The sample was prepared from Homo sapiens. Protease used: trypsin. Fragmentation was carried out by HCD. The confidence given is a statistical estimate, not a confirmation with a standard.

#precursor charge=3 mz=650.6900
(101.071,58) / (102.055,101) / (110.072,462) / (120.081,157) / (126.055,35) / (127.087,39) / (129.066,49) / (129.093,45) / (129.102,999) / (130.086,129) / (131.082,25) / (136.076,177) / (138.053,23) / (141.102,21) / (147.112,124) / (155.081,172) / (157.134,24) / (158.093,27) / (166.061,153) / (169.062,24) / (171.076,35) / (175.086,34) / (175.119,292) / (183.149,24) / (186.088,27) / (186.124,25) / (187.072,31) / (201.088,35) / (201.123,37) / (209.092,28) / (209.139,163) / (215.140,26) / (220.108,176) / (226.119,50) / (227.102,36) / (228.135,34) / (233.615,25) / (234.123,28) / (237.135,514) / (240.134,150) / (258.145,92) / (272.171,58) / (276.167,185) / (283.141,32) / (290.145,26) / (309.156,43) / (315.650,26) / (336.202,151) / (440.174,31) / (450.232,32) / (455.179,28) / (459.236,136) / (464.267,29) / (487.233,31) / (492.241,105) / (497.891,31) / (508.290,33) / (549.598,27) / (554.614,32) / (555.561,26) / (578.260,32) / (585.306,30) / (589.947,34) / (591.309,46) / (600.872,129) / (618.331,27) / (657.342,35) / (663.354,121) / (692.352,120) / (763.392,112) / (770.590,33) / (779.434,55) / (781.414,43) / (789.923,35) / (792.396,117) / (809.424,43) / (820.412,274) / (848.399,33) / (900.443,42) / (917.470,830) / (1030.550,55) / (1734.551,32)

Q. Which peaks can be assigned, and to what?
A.
101.071  immonium Q
102.055  immonium E
110.072  immonium H
127.087  PG-CO internal
129.066  GA internal
155.081  PG internal
158.093  y1-NH3
175.119  y1
201.088  AE internal
201.123  TV internal
209.139  a2
226.119  PGA internal
228.135  VQ internal
237.135  b2
240.134  EK-H2O internal
258.145  EK internal
276.167  y2
336.202  b3
450.232  y9-H2O(2+)
459.236  y9(2+)
464.267  b4
492.241  y4
508.290  b9-H2O(2+)
591.309  y5
663.354  b6
692.352  y6
763.392  y7
792.396  b7
820.412  y8
900.443  y9-NH3
917.470  y9
1030.550  y10

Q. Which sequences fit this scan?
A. VHVQQAEKLPGATVSETR - 0.90

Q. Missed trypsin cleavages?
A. 1 missed: after K8.

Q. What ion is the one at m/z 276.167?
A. The signal at m/z 276.167 is annotated y2: the last 2 residues (TR), charge 1+.

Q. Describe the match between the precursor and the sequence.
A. The error is +7.8 ppm relative to the theoretical m/z of 650.6850.